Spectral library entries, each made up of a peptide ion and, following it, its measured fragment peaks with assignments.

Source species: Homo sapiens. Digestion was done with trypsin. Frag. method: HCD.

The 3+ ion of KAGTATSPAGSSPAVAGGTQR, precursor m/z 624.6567
m=112.050 h=7
m=129.102 h=14
m=133.043 h=19
m=136.076 h=6
m=141.102 h=17 = internal PA-CO
m=152.057 h=6
m=157.061 h=10
m=158.092 h=7 = y1-NH3
m=169.097 h=46 = internal PA
m=171.113 h=7 = internal AV
m=175.119 h=20 = y1
m=185.055 h=7
m=214.082 h=6
m=223.108 h=7
m=226.118 h=12 = internal PAG
m=230.059 h=15
m=251.102 h=14
m=256.129 h=13 = internal SPA
m=258.054 h=7
m=262.139 h=16
m=268.166 h=13 = internal PAV
m=276.065 h=21
m=293.092 h=6
m=295.141 h=8
m=318.123 h=7
m=335.150 h=11
m=375.224 h=12
m=386.216 h=7 = y3-H2O
m=387.098 h=8
m=404.124 h=10
m=406.185 h=18
m=428.734 h=19 = y9 2+
m=436.220 h=12
m=456.233 h=10 = b11-H2O 2+
m=461.248 h=9 = y4
m=477.683 h=7
m=490.744 h=12
m=518.267 h=73 = y5
m=569.249 h=32
m=584.806 h=10
m=589.304 h=100 = y6
m=599.315 h=23 = b7-H2O
m=606.302 h=11
m=607.314 h=6
m=617.325 h=35 = b7
m=684.277 h=21
m=688.373 h=52 = y7
m=759.410 h=44 = y8
m=785.419 h=11 = b9
m=824.434 h=8 = b10-H2O
m=842.436 h=15 = b10
m=844.307 h=26
m=856.462 h=82 = y9
m=911.461 h=14 = b11-H2O
m=929.476 h=12 = b11
m=943.505 h=12 = y10
m=955.343 h=13
m=963.467 h=7
m=972.380 h=10
m=980.488 h=7
m=998.490 h=19 = b12-H2O
m=1016.495 h=22 = b12
m=1087.406 h=7
m=1184.608 h=8
Confidence: firm

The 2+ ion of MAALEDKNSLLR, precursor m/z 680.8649
m=101.071 h=11
m=104.053 h=23 = imm(M)
m=110.071 h=46
m=115.086 h=8
m=120.081 h=24
m=129.102 h=75
m=130.086 h=15
m=133.043 h=4
m=136.075 h=42
m=141.102 h=7
m=147.112 h=22
m=157.133 h=13 = internal AL-CO
m=159.091 h=9
m=166.060 h=4
m=173.128 h=8 = internal SL-CO
m=175.090 h=40 = a2
m=175.118 h=42 = y1
m=185.091 h=4
m=185.128 h=18 = internal AL
m=199.180 h=27 = internal LL-CO
m=201.123 h=12 = internal SL
m=203.084 h=55 = b2
m=215.138 h=4 = internal LE-CO
m=226.118 h=4
m=227.174 h=18 = internal LL
m=229.117 h=7
m=234.123 h=14
m=235.118 h=10
m=243.133 h=4 = internal LE
m=244.165 h=8
m=248.160 h=10
m=252.108 h=4
m=256.165 h=12 = internal AAL
m=272.171 h=23
m=274.121 h=100 = b3
m=274.186 h=7
m=288.202 h=21 = y2
m=356.217 h=8
m=359.210 h=15 = a4
m=387.205 h=10 = b4
m=425.180 h=7
m=454.300 h=15
m=487.767 h=10 = y8 2+
m=488.318 h=7 = y4
m=544.308 h=23 = y9 2+
m=568.290 h=9
m=571.317 h=12 = y10-NH3 2+
m=579.826 h=48 = y10 2+
m=602.359 h=19 = y5
m=615.344 h=27 = y11 2+
m=617.835 h=7
m=672.360 h=7
m=672.862 h=11
m=673.355 h=9
m=730.453 h=23 = y6
m=806.416 h=8
m=837.412 h=9
m=845.482 h=34 = y7
m=907.464 h=14
m=974.523 h=70 = y8
m=1006.531 h=9
m=1087.611 h=28 = y9
m=1135.573 h=11
m=1158.642 h=20 = y10
Confidence: firm

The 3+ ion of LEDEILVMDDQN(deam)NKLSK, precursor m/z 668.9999
m=129.102 h=25 = y1-H2O
m=136.076 h=27
m=147.112 h=16 = y1
m=155.081 h=11
m=171.149 h=28
m=173.092 h=30
m=175.119 h=24
m=185.165 h=25 = internal LV-CO
m=197.128 h=12
m=199.180 h=13 = internal IL-CO
m=201.087 h=25
m=213.159 h=18 = internal LV
m=215.139 h=97 = a2
m=217.082 h=13 = internal ED-CO
m=227.066 h=9 = internal ED-H2O
m=227.175 h=17 = internal IL
m=233.131 h=10
m=234.145 h=26 = y2
m=243.134 h=58 = b2
m=245.076 h=73 = internal ED
m=249.159 h=17
m=256.165 h=12
m=261.127 h=9
m=277.155 h=11
m=330.165 h=10 = a3
m=347.228 h=11 = y3
m=356.107 h=11 = internal EDE-H2O
m=358.160 h=100 = b3
m=374.119 h=33 = internal EDE
m=441.196 h=10
m=458.308 h=27
m=459.207 h=9 = a4
m=469.190 h=17 = b4-H2O
m=471.244 h=29 = internal DEIL
m=475.324 h=12 = y4
m=487.202 h=30 = b4
m=573.334 h=20
m=589.365 h=37 = y5
m=597.277 h=13 = y10 2+
m=600.286 h=13 = b5
m=639.308 h=14
m=646.810 h=10 = y11 2+
m=688.361 h=66
m=704.393 h=25 = y6
m=752.393 h=14
m=801.445 h=73
m=815.422 h=15 = y7-NH3
m=832.451 h=17 = y7
m=880.450 h=15
m=881.929 h=20 = y15 2+
m=947.479 h=18 = y8
m=948.450 h=17
m=964.510 h=25
m=989.537 h=16
m=1011.489 h=14
m=1061.531 h=14
m=1062.505 h=34 = y9
m=1076.577 h=9
m=1118.549 h=9
m=1135.572 h=36
m=1139.550 h=60
m=1193.544 h=72 = y10
m=1292.611 h=36 = y11
m=1405.696 h=13 = y12
Confidence: good
Also possible: LEDEILVMDDQNN(deam)KLSK, speculative